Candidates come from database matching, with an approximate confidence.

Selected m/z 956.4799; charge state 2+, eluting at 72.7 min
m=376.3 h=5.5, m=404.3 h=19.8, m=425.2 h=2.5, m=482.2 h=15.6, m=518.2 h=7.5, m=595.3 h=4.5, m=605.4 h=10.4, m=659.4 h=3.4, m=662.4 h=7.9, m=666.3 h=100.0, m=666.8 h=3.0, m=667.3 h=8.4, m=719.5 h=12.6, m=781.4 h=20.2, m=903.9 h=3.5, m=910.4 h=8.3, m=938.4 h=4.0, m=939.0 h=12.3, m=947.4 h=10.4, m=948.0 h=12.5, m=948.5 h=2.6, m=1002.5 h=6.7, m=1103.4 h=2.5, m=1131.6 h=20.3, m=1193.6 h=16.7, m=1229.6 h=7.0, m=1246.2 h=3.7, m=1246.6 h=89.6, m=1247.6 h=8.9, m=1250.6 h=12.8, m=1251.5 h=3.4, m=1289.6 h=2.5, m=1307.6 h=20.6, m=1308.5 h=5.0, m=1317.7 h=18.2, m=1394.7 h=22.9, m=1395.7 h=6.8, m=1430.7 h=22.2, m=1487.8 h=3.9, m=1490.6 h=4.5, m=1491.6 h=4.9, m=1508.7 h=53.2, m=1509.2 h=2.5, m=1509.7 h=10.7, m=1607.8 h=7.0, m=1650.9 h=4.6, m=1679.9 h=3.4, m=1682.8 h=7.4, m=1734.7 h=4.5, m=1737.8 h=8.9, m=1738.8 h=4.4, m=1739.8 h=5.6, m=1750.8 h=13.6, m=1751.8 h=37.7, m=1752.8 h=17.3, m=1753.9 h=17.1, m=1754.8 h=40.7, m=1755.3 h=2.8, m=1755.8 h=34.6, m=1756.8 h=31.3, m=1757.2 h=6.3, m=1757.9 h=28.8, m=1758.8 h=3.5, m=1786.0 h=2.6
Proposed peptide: (tmtpro)-VNSGGPWEDAIGYSR
Confidence: 99%
Monoisotopic mass: 1910.9447 Da
Error: +0.3 ppm
Bond coverage: 13 of 14
Protein: Translation initiation inhibitor, yjgF family (KY5_2026c, A0A291Q6H6)
Residues: 8-22
Neutral mass: 1910.945 Da
Annotated peaks:
- 425.2: y_3
- 482.2: y_4
- 595.3: y_5
- 666.3: y_6
- 781.4: y_7
- 910.4: y_8
- 1193.6: y_10
- 1250.6: y_11
- 1307.6: y_12
- 1394.7: y_13
- 1508.7: y_14
- 404.3: b_1
- 518.2: b_2
- 605.4: b_3
- 662.4: b_4
- 719.5: b_5
- 1002.5: b_7
- 1131.6: b_8
- 1246.6: b_9
- 1317.7: b_10
- 1430.7: b_11
- 1487.8: b_12
- 1650.9: b_13
- 1737.8: b_14
- 1289.6: y_12-H2O
- 1490.6: y_14-H2O
- 1491.6: y_14-NH3
- 1229.6: b_9-NH3
- 376.3: a_1
- 947.4: precursor-H2O++
- 1247.6: b_9 M+1
- 1251.5: y_11 M+1
- 1308.5: y_12 M+1
- 1395.7: y_13 M+1
- 1738.8: b_14 M+1

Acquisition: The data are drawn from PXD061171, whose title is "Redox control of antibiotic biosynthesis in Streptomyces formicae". Biological source: Streptomyces formicae. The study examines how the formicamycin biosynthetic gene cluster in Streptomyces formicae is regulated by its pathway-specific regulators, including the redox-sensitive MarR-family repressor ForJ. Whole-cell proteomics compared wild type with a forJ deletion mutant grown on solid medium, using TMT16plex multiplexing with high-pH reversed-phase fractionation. Conditions of this sample: material: whole-cell biomass; medium: SFM agar; time: 5 days growth. Proteolytic enzyme: trypsin. How were the spectra acquired? On Orbitrap Eclipse, using CID. Fragments were measured at unit resolution, so match them within 0.5 m/z.